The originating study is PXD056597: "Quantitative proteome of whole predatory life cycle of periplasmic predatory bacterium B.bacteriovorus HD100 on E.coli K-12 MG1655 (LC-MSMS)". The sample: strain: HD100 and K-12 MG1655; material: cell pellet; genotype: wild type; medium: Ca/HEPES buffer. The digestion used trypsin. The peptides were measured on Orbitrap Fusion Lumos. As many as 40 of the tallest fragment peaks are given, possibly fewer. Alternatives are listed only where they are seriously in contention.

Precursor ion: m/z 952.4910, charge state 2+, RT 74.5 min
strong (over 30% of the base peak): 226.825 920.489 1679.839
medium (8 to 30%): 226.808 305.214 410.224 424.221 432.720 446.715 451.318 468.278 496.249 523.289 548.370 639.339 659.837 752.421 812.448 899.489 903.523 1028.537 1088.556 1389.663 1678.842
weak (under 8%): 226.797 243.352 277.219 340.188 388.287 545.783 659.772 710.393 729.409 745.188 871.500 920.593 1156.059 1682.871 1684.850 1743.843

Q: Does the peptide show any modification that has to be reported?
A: Yes, list a TMTpro tag on the N-terminus, oxidation on M7 and a TMTpro tag on K10.

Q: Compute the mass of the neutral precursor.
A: M = (m/z − 1.00728) × 2 = 1902.967 Da.

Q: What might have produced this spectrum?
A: (tmtpro)-YGNLFEM(ox)YDK(tmtpro) (confidence 99%)

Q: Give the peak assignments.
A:
| m/z | ion |
|---|---|
| 920.49 | parent-CH4SO++ |
| 451.32 | y(1) |
| 752.42 | b(4) |
| 305.21 | cleaved tag |
| 639.34 | b(3) |
| 899.49 | b(5) |
| 1028.54 | b(6) |
| 468.28 | b(1) |
| 1088.56 | y(6)-CH4SO |
| 812.45 | y(4)-CH4SO |
| 1389.66 | b(9)-CH4SO |
| 729.41 | y(3) |
| 871.50 | a(5) |

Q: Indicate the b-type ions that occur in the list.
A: b1, b3, b4, b5 and b6.

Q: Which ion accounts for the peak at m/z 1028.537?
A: m/z 1028.537 corresponds to b(6), i.e. the first 6 residues (YGNLFE), charge 1+.

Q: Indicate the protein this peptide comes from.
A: succinate dehydrogenase (sdhA, Q6MRQ0), residues 376 to 385.

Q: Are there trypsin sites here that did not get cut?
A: Missed sites: 0.